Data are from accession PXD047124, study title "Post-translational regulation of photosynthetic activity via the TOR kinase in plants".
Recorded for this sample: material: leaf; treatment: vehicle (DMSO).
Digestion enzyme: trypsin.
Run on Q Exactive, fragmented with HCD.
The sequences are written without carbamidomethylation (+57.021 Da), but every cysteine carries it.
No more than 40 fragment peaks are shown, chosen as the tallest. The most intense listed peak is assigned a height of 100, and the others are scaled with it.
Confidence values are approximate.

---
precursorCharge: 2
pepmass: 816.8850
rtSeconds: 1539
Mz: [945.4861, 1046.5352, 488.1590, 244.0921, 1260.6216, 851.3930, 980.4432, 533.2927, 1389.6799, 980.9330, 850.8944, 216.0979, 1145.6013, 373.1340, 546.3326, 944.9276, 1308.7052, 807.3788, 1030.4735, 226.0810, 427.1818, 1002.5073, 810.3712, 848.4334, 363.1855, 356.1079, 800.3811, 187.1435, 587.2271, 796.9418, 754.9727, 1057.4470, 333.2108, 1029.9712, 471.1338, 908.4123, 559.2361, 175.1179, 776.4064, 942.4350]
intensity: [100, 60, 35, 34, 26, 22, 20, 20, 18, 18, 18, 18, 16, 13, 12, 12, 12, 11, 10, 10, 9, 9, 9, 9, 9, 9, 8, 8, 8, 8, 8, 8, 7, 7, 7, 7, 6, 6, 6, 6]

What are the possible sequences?
NEEDVTPSLDGLSEK
How sure: 99%

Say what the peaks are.
363.1855: y(3)
533.2927: y(5)
848.4334: y(8)
945.4861: y(9)
1046.5352: y(10)
1145.6013: y(11)
1260.6216: y(12)
1389.6799: y(13)
244.0921: b(2)
373.1340: b(3)
488.1590: b(4)
587.2271: b(5)
226.0810: b(2)-H2O
356.1079: b(3)-NH3
471.1338: b(4)-NH3
216.0979: a(2)
559.2361: a(5)